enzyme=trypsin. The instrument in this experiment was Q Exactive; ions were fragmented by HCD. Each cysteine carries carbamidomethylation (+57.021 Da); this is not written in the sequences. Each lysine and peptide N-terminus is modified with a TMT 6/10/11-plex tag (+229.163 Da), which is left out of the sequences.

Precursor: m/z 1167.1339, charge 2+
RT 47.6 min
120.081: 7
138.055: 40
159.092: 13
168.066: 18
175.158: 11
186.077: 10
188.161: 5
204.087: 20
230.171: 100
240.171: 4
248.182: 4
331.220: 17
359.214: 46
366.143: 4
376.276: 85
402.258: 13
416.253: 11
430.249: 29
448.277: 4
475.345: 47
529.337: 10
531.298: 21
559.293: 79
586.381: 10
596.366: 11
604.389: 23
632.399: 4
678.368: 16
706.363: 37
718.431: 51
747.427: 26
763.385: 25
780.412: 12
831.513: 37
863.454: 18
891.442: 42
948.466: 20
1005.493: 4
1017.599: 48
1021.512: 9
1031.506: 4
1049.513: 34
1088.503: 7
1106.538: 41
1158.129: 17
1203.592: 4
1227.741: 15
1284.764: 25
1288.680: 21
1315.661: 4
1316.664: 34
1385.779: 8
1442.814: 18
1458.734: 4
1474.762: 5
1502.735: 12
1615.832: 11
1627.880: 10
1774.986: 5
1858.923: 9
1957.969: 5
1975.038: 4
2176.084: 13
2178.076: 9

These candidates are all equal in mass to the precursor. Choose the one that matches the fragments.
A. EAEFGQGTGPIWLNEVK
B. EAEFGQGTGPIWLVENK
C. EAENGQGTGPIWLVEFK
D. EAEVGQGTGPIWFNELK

Answer: A (EAEFGQGTGPIWLNEVK). Per candidate, the matched b and y ions number 28 for A, 25 for B, 7 for C and 7 for D.

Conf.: 99%
Fragment matches: Imm-F 120.081; Imm-W 159.092; intact tag 230.171; a_1 331.220; b_1 359.214; y_1 376.276; a_2 402.258; b_2 430.249; y_2 475.345; a_3 531.298; b_3 559.293; y_3-H2O 586.381; y_3 604.389; a_4 678.368; b_4 706.363; y_4 718.431; b_5 763.385; y_5 831.513; b_6 891.442; b_7 948.466; y_6 1017.599; a_8 1021.512; b_8-H2O 1031.506; b_8 1049.513; b_9-H2O 1088.503; b_9 1106.538; precursor-H2O^2 1158.129; b_10 1203.592; y_8 1227.741; y_9 1284.764; a_11 1288.680; b_11 1316.664; y_10 1385.779; y_11 1442.814; a_12 1474.762; b_12 1502.735; b_13 1615.832; y_13 1627.880; y_14 1774.986; b_15 1858.923; b_16 1957.969; y_16 1975.038